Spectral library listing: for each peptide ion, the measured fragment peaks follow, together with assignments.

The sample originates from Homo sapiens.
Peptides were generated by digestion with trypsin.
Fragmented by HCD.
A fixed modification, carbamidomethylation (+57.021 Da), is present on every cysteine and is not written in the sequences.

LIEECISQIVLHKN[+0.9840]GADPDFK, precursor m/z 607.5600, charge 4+
- 101.072	61 imm. Q
- 102.056	73 imm. E
- 110.072	196 imm. H
- 120.081	366 imm. F
- 129.066	50
- 129.103	311 y1-H2O
- 130.087	87 y1-NH3
- 133.043	176 imm. C(cam)
- 133.086	91
- 136.076	125
- 147.113	157 y1
- 157.134	52
- 175.119	63
- 178.054	249
- 185.093	46
- 185.129	48
- 185.165	41
- 197.129	43
- 199.181	586 a2
- 201.124	52
- 210.026	200
- 213.087	124
- 215.140	49
- 216.098	97
- 225.043	59
- 227.176	156 b2
- 231.097	70
- 239.095	72
- 241.082	66
- 243.133	52
- 246.128	117
- 251.150	62
- 259.092	56
- 266.161	83
- 276.171	45 y2-H2O
- 288.203	44
- 290.080	41
- 294.181	431 y2
- 310.104	53
- 328.114	44 int DPD
- 329.181	57 int ISQ
- 361.155	38 int CIS
- 367.115	139
- 382.138	62
- 401.113	195 int EEC-H2O
- 419.122	75 int EEC
- 428.253	39 int SQIV
- 432.757	51
- 441.269	205
- 487.212	56
- 506.262	481 y4
- 599.341	1000
- 624.273	72
- 645.290	46 b5
- 737.357	41
- 749.350	68 y7
- 835.444	47 y15++
- 835.935	65
- 845.486	42
- 864.371	106 y8
- 881.538	63
- 992.466	43 y9
- 1129.532	42 y10
- 1164.605	53
Probability: 99%

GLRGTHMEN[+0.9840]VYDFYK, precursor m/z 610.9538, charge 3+
- 101.071	61
- 102.055	136 imm. E
- 104.053	261 imm. M
- 110.072	186 imm. H
- 120.081	773 imm. F
- 129.102	467 y1-H2O
- 130.087	318 y1-NH3
- 136.076	1000 imm. Y
- 143.118	64 a2
- 147.113	589 y1
- 155.118	58
- 203.103	163
- 219.117	108
- 219.149	251
- 230.150	76
- 231.097	130
- 233.165	90
- 235.108	67
- 244.093	69
- 247.144	152
- 249.160	110
- 283.144	66
- 297.677	681
- 310.176	339 y2
- 311.675	479 b6++
- 339.195	140
- 355.070	76
- 363.198	126
- 377.195	179 b7++
- 427.719	60
- 441.717	263 b8++
- 457.242	168 y3
- 499.230	744 b9++
- 534.764	141
- 548.764	297 b10++
- 565.036	86
- 565.290	123
- 572.272	90 y4
- 605.290	66
- 617.359	105
- 622.343	470 b6
- 679.295	62 b12-NH3++
- 687.809	641 b12++
- 714.847	58
- 718.351	62
- 734.869	83
- 735.338	170 y5
- 747.347	67
- 761.350	70 b13++
- 764.417	249
- 778.879	243
- 788.382	65
- 791.389	85
- 793.373	67
- 834.406	107 y6
- 860.411	191
- 903.413	87
- 949.433	190 y7
- 974.447	232
- 997.451	66 b9
- 1078.472	219 y8
- 1121.512	67
- 1209.508	89 y9
- 1374.605	69 b12
Probability: 99%

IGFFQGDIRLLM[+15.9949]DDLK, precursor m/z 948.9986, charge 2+
- 110.072	35
- 120.081	449 imm. F
- 129.103	186 y1-H2O
- 130.086	142 y1-NH3
- 136.076	69
- 147.113	272 y1
- 171.113	46 b2
- 201.124	52
- 227.176	31 int LL
- 242.186	43 y2-H2O
- 260.197	465 y2
- 267.149	45
- 273.160	46
- 276.134	64 int FQ
- 310.177	28
- 318.182	163 b3
- 336.120	33
- 375.224	161 y3
- 437.255	66 a4
- 465.252	31 b4
- 482.278	28
- 490.253	60 y4
- 573.292	47 y5-CH4SO
- 593.308	29 b5
- 637.292	36 y5
- 758.416	45 y13-CH4SO++
- 765.357	89 b7
- 787.406	54
- 790.415	83 y13++
- 819.403	98 b14++
- 831.943	37 y14-CH4SO++
- 832.451	45 y14-CH4SO++ isotope
- 860.456	49 y15-CH4SO++
- 863.955	62 y14++
- 864.451	74 y14++ isotope
- 873.450	31
- 881.962	28
- 892.458	65 y15++
- 908.498	64
- 917.000	1000 precursor-CH4SO++
- 939.988	81 precursor-H2O++
- 940.497	120 precursor-NH3++
- 999.532	34
- 1019.538	27
- 1034.556	36 b9
- 1045.500	55
- 1068.651	74
- 1132.637	117 y9
- 1147.635	40 b10
- 1240.695	70 y11-CH4SO
- 1260.727	50 b11
- 1261.710	46
- 1286.652	27
- 1287.632	29
- 1304.689	84 y11
- 1320.614	33
- 1368.730	33
- 1432.748	28 y12
- 1458.772	57 b13-CH4SO
- 1522.778	35 b13
- 1523.770	49 b13 isotope
- 1573.807	116 b14-CH4SO
- 1637.810	160 b14
- 1751.880	38
Probability: 99%

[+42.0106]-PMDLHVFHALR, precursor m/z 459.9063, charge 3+
- 110.071	524 imm. H
- 112.076	1000 a1
- 120.080	469 imm. F
- 129.101	40
- 130.065	84
- 130.085	35
- 136.076	59
- 140.070	752 b1
- 143.117	51
- 144.080	179
- 147.112	38
- 157.133	78 int AL-CO
- 159.091	87
- 166.060	44
- 173.128	36
- 175.086	59
- 175.118	146 y1
- 185.127	196 int AL
- 201.123	62
- 209.139	88 int HV-CO
- 217.097	107
- 234.123	313
- 237.134	96 int HV
- 243.114	65 a2
- 247.074	54 int MD
- 248.651	47 y4++
- 251.149	128 int LH
- 262.116	73
- 288.202	38 y2
- 298.210	64
- 319.138	45
- 350.215	61 int LHV
- 359.239	121 y3
- 362.211	89
- 366.175	146 int DLH
- 386.136	46 b3
- 406.225	47
- 406.727	95
- 440.249	322 y7++
- 441.247	66
- 441.733	83
- 465.244	65 int DLHV
- 469.219	62
- 484.288	197
- 496.297	199 y4
- 496.790	172 y8++
- 497.216	119 int MDLH
- 520.389	46
- 554.304	165 y9++
- 596.280	73
- 597.372	53
- 598.379	54
- 619.825	273 y10++
- 622.362	65
- 643.364	605 y5
- 654.393	404
- 655.395	473
- 669.386	41
- 735.449	61
- 742.431	474 y6
- 744.430	43
- 811.439	51
- 812.446	141
- 879.494	116 y7
Probability: 99%

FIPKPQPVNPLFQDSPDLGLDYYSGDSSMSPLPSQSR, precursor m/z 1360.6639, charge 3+
- 120.081	43 imm. F
- 129.103	40
- 175.119	30 y1
- 183.149	26
- 213.086	34 int PD
- 226.120	25 int PQ
- 226.155	275 int PK
- 233.165	99 a2
- 261.160	37 b2
- 262.152	85 y2
- 311.169	26 int PVN
- 382.208	35
- 390.210	26 y3
- 451.264	102 int PKPQ
- 457.380	25
- 477.240	28 y4
- 557.271	47 y5-NH3
- 574.296	1000 y5
- 575.292	381
- 611.300	88 int PDLGLD
- 647.388	104 int PKPQPV
- 668.369	28
- 687.374	31 y6
- 711.419	47 b6
- 712.411	22
- 761.435	148
- 784.430	580 y7
- 786.421	40
- 830.919	39
- 871.464	352 y8
- 971.560	40
- 1002.498	84 y9
- 1003.507	110
- 1018.037	37
- 1021.575	110 b9
- 1089.527	150 y10
- 1118.647	37 b10
- 1176.557	106 y11
- 1177.567	120 y11 isotope
- 1186.527	47 y22++
- 1187.038	93 y22++ isotope
- 1231.720	40 b11
- 1246.691	32
- 1274.620	39
- 1298.650	32
- 1323.653	48
- 1348.610	115 y13
- 1349.610	120 y13 isotope
- 1435.631	239 y14
- 1448.772	32
- 1465.227	30
- 1531.175	46
- 1598.730	48 y15
- 1599.712	110
- 1600.688	88
- 1622.872	86
- 1649.793	36
- 1708.908	39 b15
- 1761.777	40 y16
- 1762.774	94
- 1876.807	45 y17
- 1877.773	47
- 2046.906	47 y19
- 4111.077	32
Probability: 99%

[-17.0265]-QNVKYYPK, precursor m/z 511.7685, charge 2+
- 110.071	84
- 111.044	112
- 116.070	50
- 120.080	42
- 129.055	153
- 129.102	837 y1-H2O
- 130.086	124 y1-NH3
- 136.076	207 imm. Y
- 143.081	69
- 147.065	70
- 147.113	323 y1
- 161.092	23
- 169.096	19
- 175.119	66
- 181.061	40
- 189.087	19
- 215.139	20
- 226.081	67 b2
- 226.155	244 y2-H2O
- 227.138	38 y2-NH3
- 228.170	49 int VK
- 233.078	22
- 244.165	1000 y2
- 247.144	101
- 280.128	23
- 297.155	97 a3
- 299.139	36 int YY-CO
- 311.258	19
- 322.684	99
- 325.151	42 b3
- 327.133	24 int YY
- 341.184	20 y5-NH3++
- 349.696	53 y5++
- 399.229	49 y6++
- 407.229	262 y3
- 410.200	40
- 436.218	46 b4-NH3
- 440.216	102
- 453.248	110 b4
- 453.730	62
- 455.231	102 int KYY
- 503.252	46 precursor-NH3++
- 519.288	20
- 544.295	37
- 550.298	50
- 570.292	246 y4
- 588.314	116 a5
- 598.299	265 b5-H2O
- 616.308	545 b5
- 632.785	119
- 655.351	58
- 689.331	82
- 698.385	232 y5
- 713.356	32
- 734.343	43
- 742.379	93
- 751.376	218 a6
- 762.341	32 b6-NH3
- 779.370	520 b6
- 855.466	43
- 876.426	45 b7
- 877.433	47 b7 isotope
- 894.448	21
- 906.444	38
Probability: 99%